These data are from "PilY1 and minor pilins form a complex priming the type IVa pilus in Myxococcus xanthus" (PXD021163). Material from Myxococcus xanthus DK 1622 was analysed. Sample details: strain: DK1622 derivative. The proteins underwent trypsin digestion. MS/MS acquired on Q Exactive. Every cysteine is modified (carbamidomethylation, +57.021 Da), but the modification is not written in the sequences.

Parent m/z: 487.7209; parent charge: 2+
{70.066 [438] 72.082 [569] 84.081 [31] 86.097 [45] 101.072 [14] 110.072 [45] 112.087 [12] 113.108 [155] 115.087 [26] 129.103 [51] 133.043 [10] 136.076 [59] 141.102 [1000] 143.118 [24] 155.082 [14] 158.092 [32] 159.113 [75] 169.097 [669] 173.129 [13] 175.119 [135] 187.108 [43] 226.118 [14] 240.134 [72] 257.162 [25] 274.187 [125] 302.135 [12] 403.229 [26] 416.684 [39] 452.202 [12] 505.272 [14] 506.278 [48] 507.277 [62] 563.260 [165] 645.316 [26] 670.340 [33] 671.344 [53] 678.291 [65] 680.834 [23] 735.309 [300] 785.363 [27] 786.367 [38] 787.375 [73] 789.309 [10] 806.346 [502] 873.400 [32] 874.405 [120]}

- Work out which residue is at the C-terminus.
  R, arginine.

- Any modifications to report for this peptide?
  None to report.

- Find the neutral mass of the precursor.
  973.427 Da, which is the difference m/z − 1.00728 multiplied by 2.

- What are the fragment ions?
  70.066 [imm. P], 72.082 [imm. V], 112.087 [imm. R-NH3], 133.043 [imm. C(cam)], 141.102 [a2], 158.092 [y1-NH3], 169.097 [b2], 175.119 [y1], 240.134 [b3], 257.162 [y2-NH3], 274.187 [y2], 302.135 [y5-NH3++], 452.202 [y8++], 735.309 [y6], 806.346 [y7]

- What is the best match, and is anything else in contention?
  1. APADADCVR 99%

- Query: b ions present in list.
  b2 and b3.

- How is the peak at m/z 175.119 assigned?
  The peak at m/z 175.119 comes from y1, that is, the last residue (R), charge 1+.